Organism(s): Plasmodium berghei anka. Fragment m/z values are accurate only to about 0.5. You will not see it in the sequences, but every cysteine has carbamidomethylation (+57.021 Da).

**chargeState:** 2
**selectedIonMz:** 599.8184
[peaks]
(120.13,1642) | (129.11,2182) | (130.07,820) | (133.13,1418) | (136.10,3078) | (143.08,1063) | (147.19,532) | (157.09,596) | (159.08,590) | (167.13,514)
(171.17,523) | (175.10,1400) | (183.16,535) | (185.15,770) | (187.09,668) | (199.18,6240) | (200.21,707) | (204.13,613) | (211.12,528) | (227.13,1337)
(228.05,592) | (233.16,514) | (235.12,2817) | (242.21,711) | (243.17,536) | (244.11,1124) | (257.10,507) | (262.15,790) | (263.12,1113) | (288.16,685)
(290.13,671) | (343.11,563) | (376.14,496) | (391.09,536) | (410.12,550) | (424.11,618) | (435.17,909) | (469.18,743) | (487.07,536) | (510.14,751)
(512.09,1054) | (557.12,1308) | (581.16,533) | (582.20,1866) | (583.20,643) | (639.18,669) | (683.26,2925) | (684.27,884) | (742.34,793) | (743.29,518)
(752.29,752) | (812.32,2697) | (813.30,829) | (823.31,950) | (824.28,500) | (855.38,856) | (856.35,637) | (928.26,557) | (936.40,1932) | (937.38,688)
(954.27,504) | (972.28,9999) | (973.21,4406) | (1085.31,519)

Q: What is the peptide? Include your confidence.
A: LICETFFLR, 0.99

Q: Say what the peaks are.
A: y7 (972.28); a2 (199.18); y7 isotope (973.21); y5 (683.26); y6 (812.32); y4 (582.20); imm. F (120.13); y1 (175.10); b2 (227.13); y3 (435.17); y5 isotope (684.27); y6 isotope (813.30); y2 (288.16); y4 isotope (583.20); y1-H2O (157.09); y7-H2O (954.27)

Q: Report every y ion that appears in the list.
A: y1, y2, y3, y4, y5, y6 and y7.